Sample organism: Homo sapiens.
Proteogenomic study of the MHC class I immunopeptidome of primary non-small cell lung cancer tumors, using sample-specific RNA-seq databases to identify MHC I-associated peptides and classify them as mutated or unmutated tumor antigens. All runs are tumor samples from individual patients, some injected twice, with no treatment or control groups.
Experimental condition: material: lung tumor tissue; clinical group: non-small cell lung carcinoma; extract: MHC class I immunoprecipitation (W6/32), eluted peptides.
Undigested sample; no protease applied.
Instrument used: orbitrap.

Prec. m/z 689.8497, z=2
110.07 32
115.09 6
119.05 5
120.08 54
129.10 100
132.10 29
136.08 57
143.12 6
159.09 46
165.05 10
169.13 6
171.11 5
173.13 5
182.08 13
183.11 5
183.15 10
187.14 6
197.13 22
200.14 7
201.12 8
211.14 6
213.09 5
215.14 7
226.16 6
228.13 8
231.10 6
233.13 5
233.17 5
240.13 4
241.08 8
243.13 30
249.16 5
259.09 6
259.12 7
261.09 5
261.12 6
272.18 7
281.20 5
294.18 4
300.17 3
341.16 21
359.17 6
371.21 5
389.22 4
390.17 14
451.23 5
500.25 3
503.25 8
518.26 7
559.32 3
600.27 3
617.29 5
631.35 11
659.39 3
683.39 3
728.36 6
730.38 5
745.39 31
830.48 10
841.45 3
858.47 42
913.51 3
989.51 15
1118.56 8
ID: KPYEINLMEEL [near certain]
Elemental formula: C62H99N13O20S
Calculated mass: 1377.6850 Da
Error: -0.1 ppm
Matched intensity: 39%
Cleavages seen: 9 of 10
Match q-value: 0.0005
Source protein: Probable ATP-dependent RNA helicase DDX6 (DDX6, P26196)
Location: 294-304
Organism: Homo sapiens
Residues whose order the peaks leave open: K1-P2
Peak labels:
132.10 y(1)+
136.08 imm Y
226.16 b(2)+
243.13 y(2)-H2O+
359.17 NLM internal
371.21 b(3)-H2O+
389.22 b(3)+
390.17 PYE internal
500.25 b(4)-H2O+
503.25 PYEI internal
518.26 b(4)+
617.29 PYEIN internal
631.35 b(5)+
728.36 b(6)-NH3+
730.38 PYEINL internal
745.39 b(6)+
830.48 a(7)+
841.45 b(7)-NH3+
858.47 b(7)+
989.51 b(8)+
1118.56 b(9)+